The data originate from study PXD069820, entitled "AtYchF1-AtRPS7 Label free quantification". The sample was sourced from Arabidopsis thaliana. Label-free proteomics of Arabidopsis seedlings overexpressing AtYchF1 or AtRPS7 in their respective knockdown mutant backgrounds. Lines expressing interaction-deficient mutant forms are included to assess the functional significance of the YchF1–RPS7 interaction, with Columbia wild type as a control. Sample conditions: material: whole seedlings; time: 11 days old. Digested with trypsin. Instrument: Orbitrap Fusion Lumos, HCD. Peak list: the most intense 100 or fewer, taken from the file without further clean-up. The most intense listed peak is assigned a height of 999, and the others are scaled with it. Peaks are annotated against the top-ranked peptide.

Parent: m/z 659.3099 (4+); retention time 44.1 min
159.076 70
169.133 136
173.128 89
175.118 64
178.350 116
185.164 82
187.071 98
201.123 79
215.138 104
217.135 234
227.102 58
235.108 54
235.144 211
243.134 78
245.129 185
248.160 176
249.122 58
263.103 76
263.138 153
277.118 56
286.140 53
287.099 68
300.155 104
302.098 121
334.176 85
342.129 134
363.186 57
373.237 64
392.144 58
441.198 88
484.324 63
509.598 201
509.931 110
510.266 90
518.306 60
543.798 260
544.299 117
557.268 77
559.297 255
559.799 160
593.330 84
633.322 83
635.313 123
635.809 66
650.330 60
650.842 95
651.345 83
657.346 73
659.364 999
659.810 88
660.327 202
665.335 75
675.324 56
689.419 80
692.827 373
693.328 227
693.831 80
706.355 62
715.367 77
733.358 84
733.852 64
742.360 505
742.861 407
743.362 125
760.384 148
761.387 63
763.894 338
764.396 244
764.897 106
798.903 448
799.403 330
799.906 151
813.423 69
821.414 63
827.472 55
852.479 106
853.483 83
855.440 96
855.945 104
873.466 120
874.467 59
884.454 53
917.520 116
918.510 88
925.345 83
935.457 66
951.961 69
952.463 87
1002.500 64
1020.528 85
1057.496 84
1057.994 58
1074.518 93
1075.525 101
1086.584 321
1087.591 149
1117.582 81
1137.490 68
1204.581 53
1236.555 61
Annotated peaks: y(2) = 248.160, y(3) = 363.186, y(5) = 557.268, y(11)++ = 635.313, y(12)++ = 692.827, y(13)++ = 742.360, y(14)++ = 798.903, y(15)++ = 855.440, y(16)++ = 935.457, y(18)++ = 1057.496, b(2) = 245.129, b(7) = 925.345, y(13)-H2O++ = 733.358, a(2) = 217.135, internal FED = 392.144, y(11)++ 13C = 635.809, y(12)++ 13C = 693.328, y(12)++ 13C2 = 693.831, y(13)++ 13C = 742.861, y(13)++ 13C2 = 743.362, y(14)++ 13C = 799.403, y(14)++ 13C2 = 799.906, y(15)++ 13C = 855.945, y(18)++ 13C = 1057.994
Ranking:
1. LMFEDEC(+57.02)ILVDENDRVVGHDTK: confident, 99%
Elemental formula: C111H176N30O40S2; Calculated monoisotopic mass: 2633.2102 Da; Precursor mass error: +0.1 ppm; Measured neutral mass: 2633.210 Da; Order not shown by the fragments: L1-M2, F3-E4, D5-E6, E12-V17, G18-H19, T21-K22